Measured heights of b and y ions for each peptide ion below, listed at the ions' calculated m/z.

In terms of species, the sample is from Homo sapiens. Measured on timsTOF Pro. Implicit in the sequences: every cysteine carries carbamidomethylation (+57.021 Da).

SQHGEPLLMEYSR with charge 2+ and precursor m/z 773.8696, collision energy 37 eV
353.157 353 b3
539.221 293 b5
636.274 370 b6
749.358 999 b7
798.381 383 y6
862.442 388 b8
993.482 370 b9
1008.518 495 y8
1194.582 215 y10

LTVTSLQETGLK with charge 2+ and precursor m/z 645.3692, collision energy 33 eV
317.218 697 y3
418.266 422 y4
547.309 403 y5
675.367 426 y6
788.451 536 y7
875.483 999 y8
973.520 284 b9
976.531 339 y9
1075.599 490 y10
1176.647 422 y11

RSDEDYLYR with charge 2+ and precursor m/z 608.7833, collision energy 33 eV
488.210 668 b4
603.237 691 b5
614.330 999 y4
729.357 492 y5
766.300 191 b6
858.399 639 y6
879.384 521 b7
973.426 617 y7
1042.448 309 b8
1060.458 705 y8

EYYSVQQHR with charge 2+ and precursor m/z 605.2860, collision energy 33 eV
456.177 578 b3
568.295 999 y4
667.363 999 y5
754.395 976 y6
917.459 835 y7

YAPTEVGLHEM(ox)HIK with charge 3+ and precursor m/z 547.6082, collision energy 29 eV
260.197 442 y2
397.256 683 y3
405.700 999 y6²⁺
462.242 447 y7²⁺
490.753 731 y8²⁺
540.287 652 y9²⁺
544.291 315 y4
604.808 836 y10²⁺
622.784 773 b11²⁺
655.332 773 y11²⁺
673.334 436 y5
691.314 447 b12²⁺
703.858 552 y12²⁺
739.377 536 y13²⁺
810.393 321 y6
923.477 547 y7
980.498 221 y8
1079.567 47 y9
1208.609 321 y10
1309.657 268 y11

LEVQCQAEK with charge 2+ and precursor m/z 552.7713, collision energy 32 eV
243.134 999 b2
635.282 790 y5
763.340 837 y6
862.409 767 y7
991.451 859 y8

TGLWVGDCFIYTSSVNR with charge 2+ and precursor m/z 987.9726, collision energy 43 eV
272.160 608 b3
289.162 836 y2
458.240 999 b4
475.262 618 y4
557.308 690 b5
562.294 590 y5
614.330 554 b6
729.357 518 b7
826.405 445 y7
889.387 454 b8
939.489 672 y8
1036.456 599 b9
1149.540 536 b10
1246.589 400 y10
1418.637 763 y12
1517.705 436 y13

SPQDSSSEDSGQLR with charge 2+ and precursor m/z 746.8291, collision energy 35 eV
428.178 587 b4
515.210 519 b5
560.315 999 y5
675.342 801 y6
804.385 397 y7
891.417 618 y8
978.449 183 y9
1020.375 214 b10
1065.481 366 y10
1180.508 488 y11
1308.566 595 y12

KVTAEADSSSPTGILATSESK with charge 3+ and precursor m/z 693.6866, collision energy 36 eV
450.219 664 y4
537.259 965 b11²⁺
551.267 436 y5
552.301 731 y11²⁺
600.335 342 b6
622.304 999 y6
715.362 449 b7
735.388 691 y7
889.426 537 b9
905.494 329 y9
976.458 476 b10
1006.542 342 y10
1103.594 644 y11
1344.664 469 b14

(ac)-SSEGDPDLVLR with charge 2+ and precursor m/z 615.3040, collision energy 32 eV
288.203 760 y2
346.124 226 b3
387.271 999 y3
518.173 169 b5
615.226 43 b6
730.253 174 b7
843.337 317 b8
942.405 243 b9
1055.489 348 b10

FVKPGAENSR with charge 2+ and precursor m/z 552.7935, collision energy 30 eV
262.151 312 y2
375.239 300 b3
376.194 287 y3
472.292 284 b4
505.237 265 y4
576.274 371 y5
633.295 259 y6
730.348 999 y7
858.443 371 y8